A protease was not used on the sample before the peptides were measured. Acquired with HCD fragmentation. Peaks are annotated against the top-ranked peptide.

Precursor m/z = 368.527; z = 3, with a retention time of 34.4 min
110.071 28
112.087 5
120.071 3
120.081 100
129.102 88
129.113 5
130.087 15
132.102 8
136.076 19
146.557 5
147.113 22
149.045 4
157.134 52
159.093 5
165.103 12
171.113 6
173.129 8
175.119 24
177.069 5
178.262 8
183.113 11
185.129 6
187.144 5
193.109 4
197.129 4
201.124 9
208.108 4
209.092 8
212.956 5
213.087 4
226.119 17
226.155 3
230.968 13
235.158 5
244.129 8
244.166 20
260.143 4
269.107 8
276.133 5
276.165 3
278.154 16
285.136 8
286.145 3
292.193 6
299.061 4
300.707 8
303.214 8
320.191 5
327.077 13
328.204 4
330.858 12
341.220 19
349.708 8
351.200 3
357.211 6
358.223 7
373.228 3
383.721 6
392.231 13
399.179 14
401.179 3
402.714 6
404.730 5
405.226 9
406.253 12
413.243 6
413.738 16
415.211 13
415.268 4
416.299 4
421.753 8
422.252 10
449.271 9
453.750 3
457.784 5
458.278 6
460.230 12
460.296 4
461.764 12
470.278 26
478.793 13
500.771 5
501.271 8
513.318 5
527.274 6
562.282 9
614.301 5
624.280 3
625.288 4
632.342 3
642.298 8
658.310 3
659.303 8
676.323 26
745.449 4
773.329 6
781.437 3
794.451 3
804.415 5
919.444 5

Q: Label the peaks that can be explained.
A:
imm H	110.071
imm F	120.081
y1-H2O	129.102
y1-NH3	130.087
y1	147.113
a2	157.134
b2	185.129
y3++	208.108
y2-H2O	260.143
y2	278.154
internal-LDK	357.211
internal-NFH	399.179
y6++	402.714
y3	415.211
y7++	460.230
internal-KNFH	527.274
y4	562.282
y5-NH3	659.303
y5	676.323
y6	804.415
y7	919.444

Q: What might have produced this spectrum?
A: ALDKNFHMK (confidence 99%)

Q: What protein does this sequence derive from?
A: Zyxin (ZYX, Q15942), residues 525 to 533.

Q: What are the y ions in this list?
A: y1, y2, y3, y4, y5, y6 and y7.